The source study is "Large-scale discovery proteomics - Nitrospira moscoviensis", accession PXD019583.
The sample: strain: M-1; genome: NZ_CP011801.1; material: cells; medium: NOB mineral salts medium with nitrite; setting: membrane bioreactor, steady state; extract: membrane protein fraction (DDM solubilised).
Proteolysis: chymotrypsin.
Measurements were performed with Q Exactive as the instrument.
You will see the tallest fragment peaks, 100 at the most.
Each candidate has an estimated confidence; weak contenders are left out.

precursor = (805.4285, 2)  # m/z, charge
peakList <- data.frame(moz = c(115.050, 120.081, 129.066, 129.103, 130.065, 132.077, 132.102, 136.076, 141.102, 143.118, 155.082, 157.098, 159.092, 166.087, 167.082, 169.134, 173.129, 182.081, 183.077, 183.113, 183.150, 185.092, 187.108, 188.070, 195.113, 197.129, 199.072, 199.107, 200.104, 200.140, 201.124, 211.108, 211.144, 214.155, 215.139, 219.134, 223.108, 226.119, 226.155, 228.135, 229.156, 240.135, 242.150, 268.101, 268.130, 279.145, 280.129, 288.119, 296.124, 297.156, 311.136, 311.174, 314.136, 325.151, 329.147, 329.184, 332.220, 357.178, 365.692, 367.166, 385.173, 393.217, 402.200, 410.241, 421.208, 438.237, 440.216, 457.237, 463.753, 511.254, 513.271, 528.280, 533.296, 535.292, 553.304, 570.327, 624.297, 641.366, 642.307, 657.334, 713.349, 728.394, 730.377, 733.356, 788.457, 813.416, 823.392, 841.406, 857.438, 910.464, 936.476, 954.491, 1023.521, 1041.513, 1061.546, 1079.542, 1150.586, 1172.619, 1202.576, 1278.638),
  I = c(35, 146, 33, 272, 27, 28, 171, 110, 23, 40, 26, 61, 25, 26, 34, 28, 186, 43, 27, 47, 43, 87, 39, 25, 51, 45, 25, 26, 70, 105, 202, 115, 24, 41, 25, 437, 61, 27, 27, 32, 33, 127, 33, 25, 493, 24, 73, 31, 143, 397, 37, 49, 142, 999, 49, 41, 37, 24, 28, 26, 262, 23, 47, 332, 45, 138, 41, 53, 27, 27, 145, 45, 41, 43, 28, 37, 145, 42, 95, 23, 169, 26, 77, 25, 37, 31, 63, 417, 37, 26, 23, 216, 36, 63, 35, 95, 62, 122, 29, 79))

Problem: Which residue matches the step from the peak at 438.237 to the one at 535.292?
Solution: The residue mass of proline (P) is 97.053, which matches the gap of 97.055.

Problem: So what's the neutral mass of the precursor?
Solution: By the relation M = (m/z − 1.00728) × 2, M is 1608.842 Da.

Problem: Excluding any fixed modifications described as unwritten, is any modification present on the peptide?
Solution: Yes, this peptide carries cyclisation to pyroglutamate on the N-terminus.

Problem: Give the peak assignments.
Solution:
- y1 +L, 132.102
- y2 +S, 219.134
- y3 +I, 332.220
- y7, 788.457
- y11, 1172.619
- b2 +[-17.0265]-QV, 211.108
- b3 +G, 268.130
- b4 +G, 325.151
- b5 +L, 438.237
- b6 +P, 535.292
- b11, 1079.542
- b12 +A, 1150.586
- b13 +Q, 1278.638
- y2-H2O, 201.124
- b5-NH3, 421.208
- b8-H2O, 733.356
- b11-H2O, 1061.546
- a2, 183.113
- a3, 240.135
- a4, 297.156
- a5, 410.241
- int GGL, 228.135
- int SEA, 288.119
- int PSE-H2O, 296.124
- int EAQ-H2O, 311.136
- int EAK-H2O, 311.174
- int PSE, 314.136
- int EAQ, 329.147
- int EAK, 329.184
- int PSEA, 385.173
- int PSEAK, 513.271

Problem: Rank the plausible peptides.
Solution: [-17.0265]-QVGGLPSEAKEAQISL, probability 99%

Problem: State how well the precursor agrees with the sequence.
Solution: The calculated value is m/z 805.4252, and the resulting error is +4.1 ppm.

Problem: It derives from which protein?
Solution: ATP synthase epsilon chain (atpC, A0A0K2G708), residues 106 to 121.